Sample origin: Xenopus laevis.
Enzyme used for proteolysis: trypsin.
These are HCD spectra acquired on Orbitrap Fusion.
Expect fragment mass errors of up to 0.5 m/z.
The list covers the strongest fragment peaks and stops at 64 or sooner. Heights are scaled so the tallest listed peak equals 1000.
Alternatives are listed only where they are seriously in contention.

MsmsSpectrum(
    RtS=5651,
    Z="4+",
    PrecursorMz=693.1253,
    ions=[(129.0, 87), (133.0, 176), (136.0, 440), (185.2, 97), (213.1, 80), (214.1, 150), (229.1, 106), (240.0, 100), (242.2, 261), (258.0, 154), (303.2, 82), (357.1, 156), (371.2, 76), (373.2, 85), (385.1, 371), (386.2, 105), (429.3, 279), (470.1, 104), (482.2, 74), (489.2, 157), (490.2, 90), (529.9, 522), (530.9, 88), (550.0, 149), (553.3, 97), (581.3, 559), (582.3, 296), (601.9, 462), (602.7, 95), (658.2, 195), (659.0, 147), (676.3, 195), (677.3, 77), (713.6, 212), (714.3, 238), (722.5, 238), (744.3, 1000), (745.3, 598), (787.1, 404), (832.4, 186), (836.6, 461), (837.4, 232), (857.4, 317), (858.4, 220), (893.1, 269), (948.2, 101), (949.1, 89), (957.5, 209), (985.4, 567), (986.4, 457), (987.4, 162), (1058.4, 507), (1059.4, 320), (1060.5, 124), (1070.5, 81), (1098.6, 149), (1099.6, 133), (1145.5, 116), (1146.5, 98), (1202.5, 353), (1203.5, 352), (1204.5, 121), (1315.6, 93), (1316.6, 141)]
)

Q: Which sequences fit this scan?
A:
1. RIDPVYIQIVEQLGSPELTEGERK: 0.99

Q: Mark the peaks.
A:
  303.2 y_2+
  489.2 y_4+
  832.4 y_7+
  1058.4 y_9+
  529.9 y_9++
  1145.5 y_10+
  1202.5 y_11+
  601.9 y_11++
  1315.6 y_12+
  658.2 y_12++
  722.5 y_13++
  787.1 y_14++
  836.6 y_15++
  893.1 y_16++
  385.1 b_3+
  482.2 b_4+
  581.3 b_5+
  744.3 b_6+
  857.4 b_7+
  429.3 b_7++
  985.4 b_8+
  1098.6 b_9+
  550.0 b_9++
  357.1 a_3+
  553.3 a_5+
  1070.5 a_9+
  129.0 a_1+ or y_1-H2O+
  136.0 imm. Y
  386.2 b_3+ iso1
  745.3 b_6+ iso1
  858.4 b_7+ iso1
  1059.4 y_9+ iso1
  1146.5 y_10+ iso1

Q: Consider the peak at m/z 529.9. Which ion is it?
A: mz=529.9; ion=y_9++; description=the last 9 residues (PELTEGERK), charge 2+

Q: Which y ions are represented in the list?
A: y2, y4, y7, y9, y10, y11, y12, y13, y14, y15 and y16.

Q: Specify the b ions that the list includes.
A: b3, b4, b5, b6, b7, b8 and b9.

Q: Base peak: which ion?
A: At m/z 744.3: b_6+, corresponding to the first 6 residues (RIDPVY), charge 1+.